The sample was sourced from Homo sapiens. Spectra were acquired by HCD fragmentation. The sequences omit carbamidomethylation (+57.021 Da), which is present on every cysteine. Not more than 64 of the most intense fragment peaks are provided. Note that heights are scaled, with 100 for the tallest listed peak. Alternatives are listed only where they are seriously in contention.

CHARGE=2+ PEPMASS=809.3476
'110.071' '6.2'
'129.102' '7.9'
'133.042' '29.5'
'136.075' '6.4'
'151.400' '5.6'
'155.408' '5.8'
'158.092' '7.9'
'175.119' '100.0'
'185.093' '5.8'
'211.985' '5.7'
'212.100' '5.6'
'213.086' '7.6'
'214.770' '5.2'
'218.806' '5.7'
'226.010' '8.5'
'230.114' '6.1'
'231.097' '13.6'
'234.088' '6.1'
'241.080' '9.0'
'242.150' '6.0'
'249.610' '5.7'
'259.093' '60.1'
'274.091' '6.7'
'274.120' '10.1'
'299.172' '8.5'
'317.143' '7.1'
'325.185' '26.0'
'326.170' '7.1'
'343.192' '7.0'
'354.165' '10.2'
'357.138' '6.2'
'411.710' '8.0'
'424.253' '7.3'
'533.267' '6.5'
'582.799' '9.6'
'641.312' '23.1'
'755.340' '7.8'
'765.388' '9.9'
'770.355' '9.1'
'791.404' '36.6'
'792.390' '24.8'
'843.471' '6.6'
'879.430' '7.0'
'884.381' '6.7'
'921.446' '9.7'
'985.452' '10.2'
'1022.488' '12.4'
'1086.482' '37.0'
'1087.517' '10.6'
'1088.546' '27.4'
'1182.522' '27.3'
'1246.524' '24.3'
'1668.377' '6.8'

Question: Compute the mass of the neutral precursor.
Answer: It is 1616.681 Da, since (m/z − 1.00728) × 2 gives that value.

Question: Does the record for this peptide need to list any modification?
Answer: Yes: oxidation on M11.

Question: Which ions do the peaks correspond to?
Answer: y1 +R 175.119, y5 641.312, y6 +E 770.355, y7 +N 884.381, y8 +T 985.452, y9 +T 1086.482, y10 +C 1246.524, b2 +EE 259.093, y1-NH3 158.092, y8-CH4SO 921.446, y9-CH4SO 1022.488, y10-CH4SO 1182.522, b2-H2O 241.080, b3-H2O 354.165, a2 231.097, imm C(cam) 133.042, imm Y 136.075

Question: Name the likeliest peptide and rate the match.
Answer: EEICTTNEGVM(ox)YR, probability 99%

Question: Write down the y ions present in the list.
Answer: y1, y5, y6, y7, y8, y9 and y10.